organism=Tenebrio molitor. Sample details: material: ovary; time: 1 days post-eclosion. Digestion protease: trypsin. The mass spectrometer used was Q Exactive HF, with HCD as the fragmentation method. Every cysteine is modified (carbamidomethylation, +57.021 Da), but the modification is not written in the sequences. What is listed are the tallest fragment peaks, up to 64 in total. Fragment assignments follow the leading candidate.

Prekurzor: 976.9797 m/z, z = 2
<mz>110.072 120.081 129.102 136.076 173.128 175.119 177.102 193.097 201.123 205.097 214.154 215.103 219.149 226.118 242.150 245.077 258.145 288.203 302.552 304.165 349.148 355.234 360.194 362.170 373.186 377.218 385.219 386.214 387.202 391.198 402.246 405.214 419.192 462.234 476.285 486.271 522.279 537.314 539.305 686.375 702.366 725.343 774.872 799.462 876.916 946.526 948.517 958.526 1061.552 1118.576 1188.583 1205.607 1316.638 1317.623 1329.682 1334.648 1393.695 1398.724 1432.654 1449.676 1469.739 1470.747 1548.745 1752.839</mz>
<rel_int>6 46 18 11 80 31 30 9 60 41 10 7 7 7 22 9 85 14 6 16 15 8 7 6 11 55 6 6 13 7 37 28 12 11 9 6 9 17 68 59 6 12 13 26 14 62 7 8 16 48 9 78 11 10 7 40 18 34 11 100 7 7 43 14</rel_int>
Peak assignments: 175.119 is y1, 288.203 is y2, 402.246 is y3, 539.305 is y4, 686.375 is y5, 799.462 is y6, 946.526 is y7, 1061.552 is y8, 1118.576 is y9, 1205.607 is y10, 1334.648 is y11, 1449.676 is y12, 725.343 is y12^2, 1548.745 is y13, 774.872 is y13^2, 1752.839 is y15, 876.916 is y15^2, 201.123 is b2, 258.145 is b3, 405.214 is b4, 385.219 is y3-17, 522.279 is y4-17, 1188.583 is y10-17, 1316.638 is y11-18, 1317.623 is y11-17, 1432.654 is y12-17, 387.202 is b4-18, 486.271 is b5-18, 173.128 is a2, 377.218 is a4, 177.102 is int. GF-28, 205.097 is int. GF, 215.103 is int. VD, 245.077 is int. DE, 304.165 is int. GFV, 362.170 is int. FVD, 419.192 is int. GFVD, 110.072 is imm H, 120.081 is imm F
Rank 1: SIGFVDESGDFLFHNIR, very high, 99%
PTMs: none; Monoisotopic mass: 1951.9428 Da; Mass error: +1.0 ppm; Backbone bonds with an ion: 15 of 16; Source protein: Uncharacterized protein (GEV33_014341, A0A8J6L1V6); Species: Tenebrio molitor